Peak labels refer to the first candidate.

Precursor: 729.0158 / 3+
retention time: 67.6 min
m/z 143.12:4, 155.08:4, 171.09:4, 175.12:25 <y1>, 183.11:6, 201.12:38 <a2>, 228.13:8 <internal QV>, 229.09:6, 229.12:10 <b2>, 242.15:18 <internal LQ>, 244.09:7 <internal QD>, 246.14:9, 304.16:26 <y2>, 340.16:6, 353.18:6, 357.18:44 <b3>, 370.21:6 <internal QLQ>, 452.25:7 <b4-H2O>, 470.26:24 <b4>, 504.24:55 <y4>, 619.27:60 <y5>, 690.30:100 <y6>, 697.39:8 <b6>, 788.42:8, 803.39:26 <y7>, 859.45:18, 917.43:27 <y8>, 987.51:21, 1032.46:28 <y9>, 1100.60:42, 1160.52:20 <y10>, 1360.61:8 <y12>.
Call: DLQLQVQAEQDNLADAEER 0.99
Matched intensity: 80% | Bonds covered: 14 of 18 | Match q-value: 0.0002 | Measured neutral mass: 2184.026 Da | Order not fixed by the main ion series: D1-L2, Q5-V6, A8-E9, A16-E17

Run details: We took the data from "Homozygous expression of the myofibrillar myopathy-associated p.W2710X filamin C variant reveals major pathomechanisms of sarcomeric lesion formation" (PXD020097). Sampled organism(s): Mus musculus. Experimental condition: material: soleus muscle fiber sarcoplasm, laser-microdissected; extract: tryptic digest. Digestion of the proteins employed trypsin. Which instrument? Q Exactive.